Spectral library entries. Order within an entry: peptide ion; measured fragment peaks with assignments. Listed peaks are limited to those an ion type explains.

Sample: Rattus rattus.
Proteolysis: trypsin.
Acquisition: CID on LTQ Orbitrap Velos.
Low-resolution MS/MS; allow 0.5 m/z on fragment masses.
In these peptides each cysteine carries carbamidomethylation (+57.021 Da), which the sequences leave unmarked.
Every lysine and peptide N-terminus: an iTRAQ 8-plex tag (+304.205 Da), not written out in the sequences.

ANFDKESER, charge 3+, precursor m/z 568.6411
BEGIN PEAKS
175.11|109 (y1)
391.27|207 (y3)
476.93|535 (y5 2+)
490.28|126 (b2)
619.44|169 (b3-H2O)
648.45|180 (b6-H2O 2+)
657.65|172 (b6 2+)
664.76|108 (y8 2+)
700.55|999 (b7 2+)
734.48|102 (b4-H2O)
752.45|449 (b4)
753.44|193 (b4 M+1)
765.61|173 (b8 2+)
END PEAKS
Est. probability: 99%

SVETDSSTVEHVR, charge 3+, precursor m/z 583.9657
BEGIN PEAKS
274.33|111 (y2)
392.33|150 (b1)
411.32|329 (y3)
457.96|213 (y8 2+)
462.20|120 (b6 2+)
473.36|154 (b2-H2O)
491.33|362 (b2)
540.26|999 (y4)
541.28|240 (y4 M+1)
547.41|235 (b8-H2O 2+)
620.42|626 (b3)
639.40|529 (y5)
640.41|170 (y5 M+1)
721.33|225 (b4)
740.49|457 (y6)
827.47|284 (y7)
836.49|371 (b5)
914.49|147 (y8)
923.50|117 (b6)
END PEAKS
Est. probability: 99%

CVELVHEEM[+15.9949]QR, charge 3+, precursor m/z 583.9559
BEGIN PEAKS
423.40|459 (y6 2+)
450.28|110 (y3)
465.30|289 (b1)
473.15|174 (y7 2+)
521.89|255 (b6 2+)
529.36|118 (y8 2+)
650.76|133 (b8 2+)
693.42|999 (b3)
694.42|242 (b3 M+1)
708.35|712 (y5)
709.37|235 (y5 M+1)
724.60|154 (b9 2+)
806.50|766 (b4)
807.50|268 (b4 M+1)
845.44|517 (y6)
846.44|207 (y6 M+1)
905.57|849 (b5)
906.58|298 (b5 M+1)
944.47|123 (y7)
END PEAKS
Est. probability: 99%

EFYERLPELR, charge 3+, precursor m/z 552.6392
BEGIN PEAKS
175.09|71 (y1)
271.26|58 (y2-NH3)
288.26|534 (y2)
392.41|59 (y6 2+)
417.13|56 (y3)
434.28|190 (b1)
496.29|48 (y4-H2O)
514.29|167 (y4)
581.33|105 (b2)
612.03|241 (y9 2+)
627.35|91 (y5)
685.04|999 (b8 2+)
744.44|56 (b3)
873.55|47 (b4)
END PEAKS
Est. probability: 99%

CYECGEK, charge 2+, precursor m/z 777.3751
BEGIN PEAKS
451.36|978 (y1)
465.28|654 (b1)
600.38|319 (a2)
628.35|457 (b2)
637.42|312 (y3)
797.50|650 (y4)
917.43|440 (b4)
926.51|398 (y5)
1089.55|871 (y6)
1090.56|437 (y6 M+1)
1103.48|999 (b6)
1104.52|410 (b6 M+1)
END PEAKS
Est. probability: 99%